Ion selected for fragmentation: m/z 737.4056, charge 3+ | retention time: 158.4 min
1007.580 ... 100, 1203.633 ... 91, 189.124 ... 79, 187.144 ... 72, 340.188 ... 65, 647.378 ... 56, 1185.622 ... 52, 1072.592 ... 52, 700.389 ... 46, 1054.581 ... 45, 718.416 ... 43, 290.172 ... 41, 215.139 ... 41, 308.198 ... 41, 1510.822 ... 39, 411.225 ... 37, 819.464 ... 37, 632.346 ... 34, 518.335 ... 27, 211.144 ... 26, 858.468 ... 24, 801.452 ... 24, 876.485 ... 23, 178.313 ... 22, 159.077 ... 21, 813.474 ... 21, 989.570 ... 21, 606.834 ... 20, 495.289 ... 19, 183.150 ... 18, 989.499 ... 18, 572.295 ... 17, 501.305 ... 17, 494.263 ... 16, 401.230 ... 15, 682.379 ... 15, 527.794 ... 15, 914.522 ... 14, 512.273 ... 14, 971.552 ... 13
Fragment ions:
m/z 159.077: int TG
m/z 183.150: int PL-CO
m/z 187.144: a_2
m/z 189.124: y_2
m/z 211.144: int PL
m/z 215.139: b_2
m/z 290.172: y_3
m/z 308.198: int PPL
m/z 340.188: int PLE
m/z 411.225: int PLEA
m/z 512.273: int PLEAT
m/z 518.335: int PPLPL
m/z 527.794: b_10-H2O^2+
m/z 572.295: b_5
m/z 647.378: int PPLPLE
m/z 682.379: b_6-H2O
m/z 700.389: b_6
m/z 813.474: b_7
m/z 914.522: b_8
m/z 971.552: b_9
m/z 989.570: y_10-H2O
m/z 1007.580: y_10
m/z 1054.581: b_10-H2O
m/z 1072.592: b_10
m/z 1185.622: b_11-H2O
m/z 1203.633: b_11
m/z 1510.822: b_14
Candidates:
1. TLEDLKITGTMPPLPLEATGL | confident, 99%
Modifications: none | Formula: C99H168N22O32S | Bonds covered: 11 of 20 | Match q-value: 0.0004 | Species: Homo sapiens | Precursor neutral mass: 2209.195 Da | Residues the ladder does not order: T1-L2, E3-L5, P12-L14, P15-A18, G20-L21

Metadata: Derived from Homo sapiens. Conditions of this sample: method: Orbitrap Fusion Lumos, chymotrypsin digest, EThcD. enzyme=chymotrypsin. Fragment ions were generated by HCD.